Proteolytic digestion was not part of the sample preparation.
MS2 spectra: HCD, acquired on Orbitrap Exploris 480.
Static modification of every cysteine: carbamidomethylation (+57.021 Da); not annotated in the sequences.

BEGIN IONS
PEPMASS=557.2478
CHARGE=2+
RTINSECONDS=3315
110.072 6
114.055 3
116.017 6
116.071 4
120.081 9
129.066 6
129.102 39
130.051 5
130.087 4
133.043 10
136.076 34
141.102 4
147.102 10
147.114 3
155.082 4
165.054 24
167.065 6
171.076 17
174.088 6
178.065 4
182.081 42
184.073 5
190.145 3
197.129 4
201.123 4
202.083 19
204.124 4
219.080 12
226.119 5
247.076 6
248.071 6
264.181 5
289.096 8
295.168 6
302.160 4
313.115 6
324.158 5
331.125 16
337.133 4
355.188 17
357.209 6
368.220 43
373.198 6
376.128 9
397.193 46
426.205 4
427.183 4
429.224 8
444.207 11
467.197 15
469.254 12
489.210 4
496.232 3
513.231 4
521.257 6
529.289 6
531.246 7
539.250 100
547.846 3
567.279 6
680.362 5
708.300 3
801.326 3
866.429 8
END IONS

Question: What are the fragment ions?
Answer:
133.04	C(cam) immonium
136.08	Y immonium
174.09	a2
182.08	y1
184.07	b2-H2O
202.08	b2
295.17	y2
313.12	b3-H2O
331.13	b3
376.13	int(SCQ)
426.21	b4-H2O
427.18	b4-NH3
444.21	b4
489.21	int(LSCQ)
513.23	b5-H2O
531.25	b5
801.33	b7-H2O

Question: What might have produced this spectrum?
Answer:
1. NSELSCQLY	confident

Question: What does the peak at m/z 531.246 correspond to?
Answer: What appears at m/z 531.246 is b5, namely the first 5 residues (NSELS), charge 1+.

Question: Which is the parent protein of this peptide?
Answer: Thymidylate synthase (TYMS, P04818), residues 205 to 213.

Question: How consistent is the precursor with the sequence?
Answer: By calculation the m/z is 557.2477, which means an error of +0.2 ppm.